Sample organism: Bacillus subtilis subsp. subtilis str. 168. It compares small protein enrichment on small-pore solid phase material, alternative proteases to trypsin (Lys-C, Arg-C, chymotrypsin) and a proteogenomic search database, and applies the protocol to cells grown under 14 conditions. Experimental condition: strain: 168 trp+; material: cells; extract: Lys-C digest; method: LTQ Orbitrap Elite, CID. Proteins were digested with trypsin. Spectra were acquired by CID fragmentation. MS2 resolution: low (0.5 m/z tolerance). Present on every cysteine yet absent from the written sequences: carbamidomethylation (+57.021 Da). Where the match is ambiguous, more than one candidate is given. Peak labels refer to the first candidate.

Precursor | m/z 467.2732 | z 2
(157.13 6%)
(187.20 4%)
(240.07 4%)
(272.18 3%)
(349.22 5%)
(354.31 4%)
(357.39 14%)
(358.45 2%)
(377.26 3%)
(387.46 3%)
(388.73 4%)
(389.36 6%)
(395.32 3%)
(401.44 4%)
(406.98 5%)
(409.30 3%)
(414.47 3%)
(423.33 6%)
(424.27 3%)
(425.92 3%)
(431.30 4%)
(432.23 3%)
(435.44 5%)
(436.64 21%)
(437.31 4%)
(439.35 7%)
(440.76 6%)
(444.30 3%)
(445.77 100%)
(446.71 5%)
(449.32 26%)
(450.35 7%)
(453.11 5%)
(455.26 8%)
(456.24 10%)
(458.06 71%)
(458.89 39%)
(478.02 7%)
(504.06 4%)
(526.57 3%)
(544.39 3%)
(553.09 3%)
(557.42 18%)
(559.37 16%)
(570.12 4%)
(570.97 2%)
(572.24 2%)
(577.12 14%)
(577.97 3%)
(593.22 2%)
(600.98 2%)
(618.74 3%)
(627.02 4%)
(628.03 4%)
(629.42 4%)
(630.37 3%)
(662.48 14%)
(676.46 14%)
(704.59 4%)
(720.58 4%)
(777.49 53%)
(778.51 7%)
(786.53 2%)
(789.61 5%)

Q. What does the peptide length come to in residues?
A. It has 8 residues.

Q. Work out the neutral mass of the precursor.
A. 932.532 Da [(m/z − 1.00728) × 2].

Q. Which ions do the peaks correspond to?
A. {"b1": 157.13, "a3": 349.22, "y3": 357.39, "y3 13C": 358.45, "b3": 377.26, "y4-NH3": 439.35, "y4": 456.24, "p-H2O^2": 458.06, "y5": 557.42, "b5-H2O": 559.37, "b5": 577.12, "b5 13C": 577.97, "y6": 720.58, "y7": 777.49, "y7 13C": 778.51}

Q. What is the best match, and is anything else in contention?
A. {"[Carbamyl]-LGYTVPIK": "highly likely"}